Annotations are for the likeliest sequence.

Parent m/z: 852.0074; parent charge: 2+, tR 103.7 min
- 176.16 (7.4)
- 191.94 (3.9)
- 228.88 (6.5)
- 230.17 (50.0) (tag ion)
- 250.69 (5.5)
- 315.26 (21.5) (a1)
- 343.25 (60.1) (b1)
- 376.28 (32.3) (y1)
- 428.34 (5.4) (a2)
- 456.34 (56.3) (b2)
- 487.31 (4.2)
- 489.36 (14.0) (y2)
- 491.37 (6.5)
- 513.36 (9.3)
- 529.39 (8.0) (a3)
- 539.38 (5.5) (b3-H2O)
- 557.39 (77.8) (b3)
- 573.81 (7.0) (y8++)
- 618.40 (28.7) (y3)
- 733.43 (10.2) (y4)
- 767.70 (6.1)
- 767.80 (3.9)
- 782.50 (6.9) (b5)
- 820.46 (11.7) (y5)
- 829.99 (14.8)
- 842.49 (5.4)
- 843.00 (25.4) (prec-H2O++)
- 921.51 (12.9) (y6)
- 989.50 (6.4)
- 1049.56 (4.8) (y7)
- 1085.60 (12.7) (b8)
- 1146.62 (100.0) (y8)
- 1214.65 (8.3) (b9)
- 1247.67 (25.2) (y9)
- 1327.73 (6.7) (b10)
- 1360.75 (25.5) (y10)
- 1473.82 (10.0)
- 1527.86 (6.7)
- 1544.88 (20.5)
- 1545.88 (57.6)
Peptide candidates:
1) [TMT6plex]-LLTPQTSDELK[TMT6plex] (very strong, 99%)
Elemental formula: C70[13C]8H133N15[15N]2O24; Mass error: +4.9 ppm; Bond coverage: 10 of 10; Termini: one end was not made by the enzyme; Residues the ladder does not order: none

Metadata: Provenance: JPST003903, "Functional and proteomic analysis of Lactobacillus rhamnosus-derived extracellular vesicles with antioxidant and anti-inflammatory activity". In terms of species, the sample is from Lacticaseibacillus rhamnosus. Conditions of this sample: strain: BS-Pro-8 (KCTC 15876BP); material: bacterial vesicles (extracellular vesicles and cell-derived vesicles, pooled); method: TMT 6-plex, nano-LC C18, Orbitrap Exploris 480; tmt channels: extracellular vesicles and cell-derived vesicles. Enzymatic digestion was performed using trypsin. Which fragmentation method? HCD.